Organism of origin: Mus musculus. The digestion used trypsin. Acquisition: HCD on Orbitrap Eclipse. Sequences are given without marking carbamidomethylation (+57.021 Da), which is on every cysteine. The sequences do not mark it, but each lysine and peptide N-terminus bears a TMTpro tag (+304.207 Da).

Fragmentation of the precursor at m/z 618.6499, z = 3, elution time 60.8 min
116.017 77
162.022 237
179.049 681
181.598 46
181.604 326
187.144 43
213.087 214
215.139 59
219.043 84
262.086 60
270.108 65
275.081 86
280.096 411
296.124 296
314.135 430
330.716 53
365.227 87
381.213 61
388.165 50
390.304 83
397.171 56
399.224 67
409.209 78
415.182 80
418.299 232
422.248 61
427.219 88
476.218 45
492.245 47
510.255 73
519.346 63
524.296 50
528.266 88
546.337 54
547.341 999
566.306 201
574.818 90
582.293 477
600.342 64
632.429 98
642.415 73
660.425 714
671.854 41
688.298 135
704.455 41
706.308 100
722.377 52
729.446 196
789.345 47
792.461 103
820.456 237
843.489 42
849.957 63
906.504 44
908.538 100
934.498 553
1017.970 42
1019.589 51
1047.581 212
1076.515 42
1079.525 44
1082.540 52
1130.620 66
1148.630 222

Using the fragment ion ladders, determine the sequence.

A neutral mass of 1852.928 Da follows from the precursor at m/z 618.6499 with charge 3+.

y-ion series, C-terminus onward, starting at 19.018 (water plus a proton):
y1 179.049: +160.031 = C(+57.02)
y2 280.096: +101.047 = T
y? 706.308: +426.212 = a gap, not read here
Step from the final y ion to the whole peptide (MH+): 1147.63 = a gap, not read here

b series, read from the N-terminus, beginning at a proton (1.007):
b1 418.299: +417.292 = L/I with the terminal +304.21
b2 547.341: +129.042 = E
b3 660.425: +113.084 = L/I
b4 820.456: +160.031 = C(+57.02)
b5 934.498: +114.042 = N
b6 1047.581: +113.083 = L/I
b7 1148.630: +101.049 = T

So far the sequence reads LELCNLT<426.212>TC, with masses in place of the unread parts. Any L could be I.

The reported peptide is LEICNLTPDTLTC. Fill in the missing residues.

426.212: PDTL, 426.211 by calculation
Peptide mass: 1852.924 Da (calculated).

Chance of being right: 99%
Peak annotations: 179.049 y1 +C, 280.096 y2 +T, 706.308 y6, 418.299 b1 +L, 547.341 b2 +E, 660.425 b3 +I, 820.456 b4 +C, 934.498 b5 +N, 1047.581 b6 +L, 1148.630 b7 +T, 262.086 y2-H2O, 476.218 y4-H2O, 688.298 y6-H2O, 789.345 y7-H2O, 642.415 b3-H2O, 1130.620 b7-H2O, 390.304 a1, 519.346 a2, 632.429 a3, 792.461 a4, 906.504 a5, 1019.589 a6, 187.144 int(LT-CO), 213.087 int(PD), 215.139 int(LT), 275.081 int(CN), 296.124 int(TPD-H2O), 314.135 int(TPD), 388.165 int(ICN), 415.182 int(TPDT), 427.219 int(LTPD), 528.266 int(PDTLT)